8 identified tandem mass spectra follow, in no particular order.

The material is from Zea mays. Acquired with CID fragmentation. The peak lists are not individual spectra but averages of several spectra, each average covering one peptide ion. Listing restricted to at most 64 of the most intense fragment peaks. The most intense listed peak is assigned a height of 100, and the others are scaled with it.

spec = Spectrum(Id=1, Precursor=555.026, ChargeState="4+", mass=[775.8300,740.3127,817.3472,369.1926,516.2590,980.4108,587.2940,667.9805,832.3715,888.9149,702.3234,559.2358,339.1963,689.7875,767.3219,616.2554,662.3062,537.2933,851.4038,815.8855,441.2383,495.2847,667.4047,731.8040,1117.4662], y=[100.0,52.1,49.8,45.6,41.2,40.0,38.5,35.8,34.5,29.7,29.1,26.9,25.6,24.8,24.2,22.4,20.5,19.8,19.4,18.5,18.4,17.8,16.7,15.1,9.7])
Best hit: SKPQLIATFNHYN[+0.9840]DAFGHR
Confidence in the match: 99%
Alternative assignments: none close
Fragment assignments: 369.19 -> y3 +GHR, 516.26 -> y4 +F, 587.29 -> y5 +A, 702.32 -> y6 +D, 817.35 -> y7 +N[+0.9840], 980.41 -> y8 +Y, 1117.47 -> y9 +H, 559.24 -> y9^2, 616.26 -> y10^2 +N, 689.79 -> y11^2 +F, 740.31 -> y12^2 +T, 775.83 -> y13^2 +A, 832.37 -> y14^2 +I, 888.91 -> y15^2 +L, 667.98 -> y17^3 +PQ, 441.24 -> b4, 667.40 -> b6 +LI, 815.89 -> b14^2, 851.40 -> b15^2 +A, 731.80 -> y12-NH3^2, 767.32 -> y13-NH3^2, 537.29 -> b5-NH3, 339.20 -> internal-PQL

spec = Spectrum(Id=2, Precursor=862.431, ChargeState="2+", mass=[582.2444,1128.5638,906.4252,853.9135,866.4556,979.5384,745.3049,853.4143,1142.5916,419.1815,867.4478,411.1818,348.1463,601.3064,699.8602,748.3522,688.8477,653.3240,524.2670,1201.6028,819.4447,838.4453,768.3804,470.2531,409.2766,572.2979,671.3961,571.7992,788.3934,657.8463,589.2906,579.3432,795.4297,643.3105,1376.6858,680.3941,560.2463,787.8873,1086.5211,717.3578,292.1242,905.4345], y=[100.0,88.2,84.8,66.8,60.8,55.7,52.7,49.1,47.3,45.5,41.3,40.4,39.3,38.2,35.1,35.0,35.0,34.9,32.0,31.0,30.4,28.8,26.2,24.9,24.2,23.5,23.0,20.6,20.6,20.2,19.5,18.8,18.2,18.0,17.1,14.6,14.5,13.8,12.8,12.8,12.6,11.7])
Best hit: SPLPIATDAIYYAGTGN
Confidence in the match: 99%
Alternative assignments: none close
Fragment assignments: 348.15 -> y4, 419.18 -> y5 +A, 582.24 -> y6 +Y, 745.30 -> y7 +Y, 579.34 -> b6, 680.39 -> b7 +T, 795.43 -> b8 +D, 866.46 -> b9 +A, 979.54 -> b10 +I, 1142.59 -> b11 +Y, 1376.69 -> b13 +YA, 838.45 -> a9, 853.41 -> precursor-H2O^2, 853.91 -> precursor-NH3^2, 292.12 -> internal-YAG, 867.45 -> b9 iso1

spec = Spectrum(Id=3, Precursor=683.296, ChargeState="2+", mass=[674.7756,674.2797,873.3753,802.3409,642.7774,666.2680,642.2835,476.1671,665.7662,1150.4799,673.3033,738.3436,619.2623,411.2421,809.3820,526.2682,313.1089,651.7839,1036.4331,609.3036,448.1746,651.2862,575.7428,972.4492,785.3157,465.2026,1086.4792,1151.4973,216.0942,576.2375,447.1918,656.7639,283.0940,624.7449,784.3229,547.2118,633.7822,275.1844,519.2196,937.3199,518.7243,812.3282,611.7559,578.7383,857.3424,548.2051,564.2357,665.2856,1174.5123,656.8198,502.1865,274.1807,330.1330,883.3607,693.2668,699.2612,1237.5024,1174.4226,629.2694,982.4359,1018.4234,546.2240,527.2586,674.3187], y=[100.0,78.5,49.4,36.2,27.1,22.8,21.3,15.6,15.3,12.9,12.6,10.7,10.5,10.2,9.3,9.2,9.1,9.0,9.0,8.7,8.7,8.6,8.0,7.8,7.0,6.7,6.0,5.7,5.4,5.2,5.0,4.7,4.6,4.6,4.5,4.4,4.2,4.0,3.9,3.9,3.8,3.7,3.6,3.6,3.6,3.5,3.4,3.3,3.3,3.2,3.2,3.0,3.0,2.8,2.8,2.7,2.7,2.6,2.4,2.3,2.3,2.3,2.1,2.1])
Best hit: QSNYAEM[+15.9949]DHVR
Confidence in the match: 99%
Alternative assignments: none close
Fragment assignments: 274.18 -> y2 +VR, 411.24 -> y3 +H, 526.27 -> y4 +D, 673.30 -> y5 +M[+15.9949], 802.34 -> y6 +E, 873.38 -> y7 +A, 1036.43 -> y8 +Y, 518.72 -> y8^2, 1150.48 -> y9 +N, 575.74 -> y9^2, 1237.50 -> y10 +S, 619.26 -> y10^2, 216.09 -> b2 +QS, 330.13 -> b3 +N, 564.24 -> b5 +YA, 693.27 -> b6 +E, 609.30 -> y5-CH4SO, 738.34 -> y6-CH4SO, 784.32 -> y6-H2O, 785.32 -> y6-NH3, 809.38 -> y7-CH4SO, 972.45 -> y8-CH4SO, 1018.42 -> y8-H2O, 1086.48 -> y9-CH4SO, 313.11 -> b3-NH3, 476.17 -> b4-NH3, 546.22 -> b5-H2O, 547.21 -> b5-NH3, 937.32 -> b8-H2O, 1174.42 -> b10-NH3, 665.29 -> a6, 651.29 -> precursor-CH4SO^2, 674.28 -> precursor-H2O^2, 674.78 -> precursor-NH3^2, 519.22 -> y8^2 iso1, 576.24 -> y9^2 iso1, 651.78 -> precursor-CH4SO^2 iso1, 1151.50 -> y9 iso1

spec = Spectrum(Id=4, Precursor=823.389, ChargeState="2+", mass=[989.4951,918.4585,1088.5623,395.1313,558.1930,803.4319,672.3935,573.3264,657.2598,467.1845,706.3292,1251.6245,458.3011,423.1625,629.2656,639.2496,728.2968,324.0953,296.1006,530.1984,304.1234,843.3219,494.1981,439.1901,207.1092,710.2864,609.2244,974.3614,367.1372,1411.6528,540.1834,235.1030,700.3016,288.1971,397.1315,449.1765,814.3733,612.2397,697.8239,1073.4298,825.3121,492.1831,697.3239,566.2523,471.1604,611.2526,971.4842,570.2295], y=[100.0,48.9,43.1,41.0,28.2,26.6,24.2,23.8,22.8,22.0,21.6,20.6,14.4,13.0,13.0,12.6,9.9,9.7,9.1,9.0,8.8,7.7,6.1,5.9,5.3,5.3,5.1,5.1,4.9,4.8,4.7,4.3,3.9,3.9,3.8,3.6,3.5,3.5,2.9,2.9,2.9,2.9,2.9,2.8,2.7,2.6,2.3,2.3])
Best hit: SFC[+57.0215]YVADMVDGLIR
Confidence in the match: 99%
Alternative assignments: none close
Fragment assignments: 288.20 -> y2 +IR, 458.30 -> y4 +GL, 573.33 -> y5 +D, 672.39 -> y6 +V, 803.43 -> y7 +M, 918.46 -> y8 +D, 989.50 -> y9 +A, 1088.56 -> y10 +V, 1251.62 -> y11 +Y, 1411.65 -> y12 +C[+57.0215], 706.33 -> y12^2, 235.10 -> b2 +SF, 395.13 -> b3 +C[+57.0215], 558.19 -> b4 +Y, 657.26 -> b5 +V, 728.30 -> b6 +A, 843.32 -> b7 +D, 974.36 -> b8 +M, 1073.43 -> b9 +V, 971.48 -> y9-H2O, 697.32 -> y12-H2O^2, 540.18 -> b4-H2O, 639.25 -> b5-H2O, 710.29 -> b6-H2O, 825.31 -> b7-H2O, 207.11 -> a2, 367.14 -> a3, 530.20 -> a4, 629.27 -> a5, 700.30 -> a6, 814.37 -> precursor-H2O^2, 296.10 -> internal-C[+57.0215]Y-CO, 324.10 -> internal-C[+57.0215]Y, 423.16 -> internal-C[+57.0215]YV, 471.16 -> internal-FC[+57.0215]Y, 494.20 -> internal-C[+57.0215]YVA, 570.23 -> internal-FC[+57.0215]YV, 697.82 -> y12-H2O^2 iso1

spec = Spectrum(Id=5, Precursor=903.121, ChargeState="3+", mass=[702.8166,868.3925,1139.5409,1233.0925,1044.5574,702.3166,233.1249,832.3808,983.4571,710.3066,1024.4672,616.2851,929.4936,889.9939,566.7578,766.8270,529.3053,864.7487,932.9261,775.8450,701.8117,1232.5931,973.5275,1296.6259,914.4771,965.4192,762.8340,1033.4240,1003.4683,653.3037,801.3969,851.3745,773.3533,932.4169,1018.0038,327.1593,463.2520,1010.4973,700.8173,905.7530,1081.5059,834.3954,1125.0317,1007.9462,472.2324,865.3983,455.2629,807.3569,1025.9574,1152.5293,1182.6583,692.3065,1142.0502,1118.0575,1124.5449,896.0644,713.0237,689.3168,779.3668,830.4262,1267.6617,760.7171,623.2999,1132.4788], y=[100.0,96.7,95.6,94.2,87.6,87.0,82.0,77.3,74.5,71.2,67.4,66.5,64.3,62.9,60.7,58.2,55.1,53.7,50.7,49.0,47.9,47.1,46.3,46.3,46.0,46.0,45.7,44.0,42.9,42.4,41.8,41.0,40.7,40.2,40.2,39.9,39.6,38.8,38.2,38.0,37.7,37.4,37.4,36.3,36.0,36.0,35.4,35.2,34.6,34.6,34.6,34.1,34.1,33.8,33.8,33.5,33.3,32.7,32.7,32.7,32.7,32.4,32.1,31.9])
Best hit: RPASN[+0.9840]MDPYVVTSMIAETTIVWKP
Confidence in the match: 90%
Alternative assignments: PRASN[+0.9840]MDPYVVTSMIAETTIVWKP - 5%
The peaks leave doubt about the order of one residue pair.
Fragment assignments, taking the likeliest candidate: 529.31 -> y4, 973.53 -> y8, 1044.56 -> y9 +A, 1033.42 -> b9, 1132.48 -> b10 +V, 566.76 -> b10^2, 616.29 -> b11^2 +V, 710.31 -> b13^2 +TS, 775.85 -> b14^2 +M, 832.38 -> b15^2 +I, 932.42 -> b17^2 +AE, 1139.54 -> b21^2, 1232.59 -> b22^2 +W, 1296.63 -> b23^2 +K, 701.81 -> b13-NH3^2, 766.83 -> b14-H2O^2, 1024.47 -> b19-H2O^2, 1081.51 -> b20-NH3^2, 463.25 -> internal-YVVT, 932.93 -> b17^2 iso1, 1233.09 -> b22^2 iso1

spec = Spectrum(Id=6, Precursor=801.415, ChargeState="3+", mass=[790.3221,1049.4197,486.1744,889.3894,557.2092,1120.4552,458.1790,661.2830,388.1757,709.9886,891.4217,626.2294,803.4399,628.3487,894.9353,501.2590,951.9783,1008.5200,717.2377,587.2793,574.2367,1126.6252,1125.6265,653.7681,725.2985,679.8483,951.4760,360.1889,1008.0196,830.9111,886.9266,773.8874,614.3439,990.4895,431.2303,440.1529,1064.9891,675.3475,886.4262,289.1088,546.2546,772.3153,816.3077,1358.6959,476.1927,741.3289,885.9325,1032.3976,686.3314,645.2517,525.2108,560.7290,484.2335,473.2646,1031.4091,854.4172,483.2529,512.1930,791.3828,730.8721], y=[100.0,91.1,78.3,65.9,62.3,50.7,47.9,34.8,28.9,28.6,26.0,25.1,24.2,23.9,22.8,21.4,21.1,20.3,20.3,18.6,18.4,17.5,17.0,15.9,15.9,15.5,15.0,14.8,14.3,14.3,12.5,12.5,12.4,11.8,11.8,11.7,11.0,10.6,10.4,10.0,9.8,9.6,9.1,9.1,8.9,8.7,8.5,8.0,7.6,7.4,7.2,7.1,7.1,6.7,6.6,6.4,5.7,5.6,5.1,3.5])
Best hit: SSNVLIQNSTPSALVTDYSLHR
Confidence in the match: 90%
Alternative assignments: none close
Fragment assignments: 675.35 -> y5, 891.42 -> y7 +TD, 990.49 -> y8 +V, 1358.70 -> y12, 679.85 -> y12^2, 773.89 -> y14^2 +ST, 830.91 -> y15^2 +N, 894.94 -> y16^2 +Q, 951.48 -> y17^2 +I, 1008.02 -> y18^2 +L, 289.11 -> b3 +SSN, 388.18 -> b4 +V, 501.26 -> b5 +L, 614.34 -> b6 +I, 885.93 -> y16-H2O^2, 886.43 -> y16-NH3^2, 483.25 -> b5-H2O, 484.23 -> b5-NH3, 360.19 -> a4, 473.26 -> a5, 886.93 -> y16-NH3^2 iso1, 951.98 -> y17^2 iso1, 1008.52 -> y18^2 iso1

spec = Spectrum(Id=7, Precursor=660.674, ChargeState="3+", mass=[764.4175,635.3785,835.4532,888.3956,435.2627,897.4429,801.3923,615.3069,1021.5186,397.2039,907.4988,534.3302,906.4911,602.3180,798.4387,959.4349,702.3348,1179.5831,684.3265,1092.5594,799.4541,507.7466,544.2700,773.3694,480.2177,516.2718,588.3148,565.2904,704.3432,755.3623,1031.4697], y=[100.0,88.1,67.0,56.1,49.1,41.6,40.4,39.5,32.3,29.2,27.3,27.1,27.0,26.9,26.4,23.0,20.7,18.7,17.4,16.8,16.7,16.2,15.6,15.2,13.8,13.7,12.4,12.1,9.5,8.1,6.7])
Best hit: SVPLDAFASADAAETVLFR
Confidence in the match: 99%
Alternative assignments: none close
Fragment assignments: 435.26 -> y3 +LFR, 534.33 -> y4 +V, 635.38 -> y5 +T, 764.42 -> y6 +E, 835.45 -> y7 +A, 906.49 -> y8 +A, 1021.52 -> y9 +D, 1092.56 -> y10 +A, 1179.58 -> y11 +S, 897.44 -> y17^2, 565.29 -> b6-H2O, 397.20 -> internal-PLDA, 544.27 -> internal-PLDAF, 615.31 -> internal-PLDAFA, 907.50 -> y8 iso1

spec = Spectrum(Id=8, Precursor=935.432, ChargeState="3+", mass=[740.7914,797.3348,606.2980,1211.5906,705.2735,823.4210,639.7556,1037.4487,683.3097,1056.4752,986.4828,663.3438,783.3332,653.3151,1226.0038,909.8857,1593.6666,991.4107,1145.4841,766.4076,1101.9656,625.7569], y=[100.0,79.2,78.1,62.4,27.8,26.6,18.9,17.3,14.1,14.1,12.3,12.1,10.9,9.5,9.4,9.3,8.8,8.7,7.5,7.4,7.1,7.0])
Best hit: TLC[+57.0215]HEHSSYYMALPQYGIYTDVR
Confidence in the match: 90%
Alternative assignments: none close
Fragment assignments: 653.32 -> y5, 766.41 -> y6 +I, 823.42 -> y7 +G, 986.48 -> y8 +Y, 1211.59 -> y10 +PQ, 606.30 -> y10^2, 639.76 -> b10^2, 705.27 -> b11^2 +M, 740.79 -> b12^2 +A, 1593.67 -> b13 +L, 797.33 -> b13^2, 909.89 -> b15^2 +PQ, 991.41 -> b16^2 +Y